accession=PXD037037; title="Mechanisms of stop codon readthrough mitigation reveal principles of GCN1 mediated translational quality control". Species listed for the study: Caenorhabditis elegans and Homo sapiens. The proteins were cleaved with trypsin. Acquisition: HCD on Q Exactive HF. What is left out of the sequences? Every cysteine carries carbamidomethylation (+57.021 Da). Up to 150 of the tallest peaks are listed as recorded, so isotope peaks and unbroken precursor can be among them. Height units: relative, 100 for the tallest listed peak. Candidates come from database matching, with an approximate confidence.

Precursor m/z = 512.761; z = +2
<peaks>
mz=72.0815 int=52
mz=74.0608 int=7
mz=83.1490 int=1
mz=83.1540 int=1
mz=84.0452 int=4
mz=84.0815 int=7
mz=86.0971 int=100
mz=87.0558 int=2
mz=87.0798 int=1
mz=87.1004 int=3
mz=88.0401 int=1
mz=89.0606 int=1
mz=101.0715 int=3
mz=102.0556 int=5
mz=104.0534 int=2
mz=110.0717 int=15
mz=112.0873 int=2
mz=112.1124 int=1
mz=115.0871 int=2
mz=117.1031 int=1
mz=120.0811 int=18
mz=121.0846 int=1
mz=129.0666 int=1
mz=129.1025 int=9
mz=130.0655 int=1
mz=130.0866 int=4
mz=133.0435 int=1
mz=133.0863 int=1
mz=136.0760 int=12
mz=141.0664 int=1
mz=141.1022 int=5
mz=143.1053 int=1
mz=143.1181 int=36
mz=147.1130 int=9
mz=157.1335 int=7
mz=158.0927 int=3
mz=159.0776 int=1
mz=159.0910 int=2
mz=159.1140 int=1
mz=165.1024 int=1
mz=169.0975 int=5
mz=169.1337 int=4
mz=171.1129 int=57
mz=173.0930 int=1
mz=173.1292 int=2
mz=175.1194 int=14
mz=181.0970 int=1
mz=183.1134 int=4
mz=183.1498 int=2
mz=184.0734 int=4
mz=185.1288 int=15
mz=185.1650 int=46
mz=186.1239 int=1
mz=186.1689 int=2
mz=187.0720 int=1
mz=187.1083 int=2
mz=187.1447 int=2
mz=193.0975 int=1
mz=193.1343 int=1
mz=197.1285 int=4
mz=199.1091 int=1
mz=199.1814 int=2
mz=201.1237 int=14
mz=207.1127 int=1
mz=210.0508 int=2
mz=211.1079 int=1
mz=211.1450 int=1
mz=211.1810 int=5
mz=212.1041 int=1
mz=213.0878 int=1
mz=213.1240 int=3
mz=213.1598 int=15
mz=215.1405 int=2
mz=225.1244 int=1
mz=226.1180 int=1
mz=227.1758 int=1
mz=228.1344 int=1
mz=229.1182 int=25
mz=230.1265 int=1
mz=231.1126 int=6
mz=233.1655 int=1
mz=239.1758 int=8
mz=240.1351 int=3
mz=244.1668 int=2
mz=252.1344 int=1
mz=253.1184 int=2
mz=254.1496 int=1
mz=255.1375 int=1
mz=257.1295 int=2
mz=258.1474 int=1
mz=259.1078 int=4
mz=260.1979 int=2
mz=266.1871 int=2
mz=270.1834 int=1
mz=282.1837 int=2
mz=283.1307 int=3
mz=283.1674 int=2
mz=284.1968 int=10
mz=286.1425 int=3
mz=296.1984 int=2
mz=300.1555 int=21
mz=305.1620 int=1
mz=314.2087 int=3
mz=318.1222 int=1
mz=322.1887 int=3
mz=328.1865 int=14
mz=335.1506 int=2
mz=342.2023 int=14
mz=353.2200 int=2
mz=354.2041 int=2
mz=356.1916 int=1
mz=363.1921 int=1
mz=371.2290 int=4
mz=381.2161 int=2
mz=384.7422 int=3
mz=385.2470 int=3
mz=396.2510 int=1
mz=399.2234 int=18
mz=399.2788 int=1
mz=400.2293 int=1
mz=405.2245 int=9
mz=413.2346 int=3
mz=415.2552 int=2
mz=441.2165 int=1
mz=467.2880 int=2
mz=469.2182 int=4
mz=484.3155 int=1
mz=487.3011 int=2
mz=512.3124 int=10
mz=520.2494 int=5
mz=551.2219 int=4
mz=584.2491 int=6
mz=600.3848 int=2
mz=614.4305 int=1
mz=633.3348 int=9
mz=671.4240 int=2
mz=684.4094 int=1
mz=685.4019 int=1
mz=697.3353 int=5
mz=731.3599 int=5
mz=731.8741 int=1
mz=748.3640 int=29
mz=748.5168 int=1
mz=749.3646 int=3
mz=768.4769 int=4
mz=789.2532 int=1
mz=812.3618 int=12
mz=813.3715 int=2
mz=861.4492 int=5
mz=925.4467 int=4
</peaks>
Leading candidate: VLDIDM(ox)FR
How sure: 99%
Modified residues: oxidation on M6 | Monoisotopic mass: 1023.5059 Da | Bonds covered: 7 of 7 | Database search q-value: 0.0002 | From protein: Probable serine--tRNA ligase, cytoplasmic (sars-1, Q18678) | Location: 2-9
Fragment assignments: Imm-V 72.08; Imm-L/I 86.10; Imm-L/I isotope 87.10; Imm-D 88.04; Imm-M 104.05; Imm-R-NH3 112.09; Imm-F 120.08; Imm-F isotope 121.08; y_1-NH3 158.09; y_1 175.12; a_2 185.17; a_2 isotope 186.17; b_2 213.16; y_2-NH3 305.16; y_2 322.19; b_3 328.19; int(LDI) 342.20; y_3-CH4SO 405.22; y_3 469.22; y_4-CH4SO 520.25; y_4 584.25; y_5-CH4SO 633.33; y_5 697.34; y_6-CH4SO 748.36; y_6-CH4SO isotope 749.36; y_6 812.36; y_6 isotope 813.37; y_7-CH4SO 861.45; y_7 925.45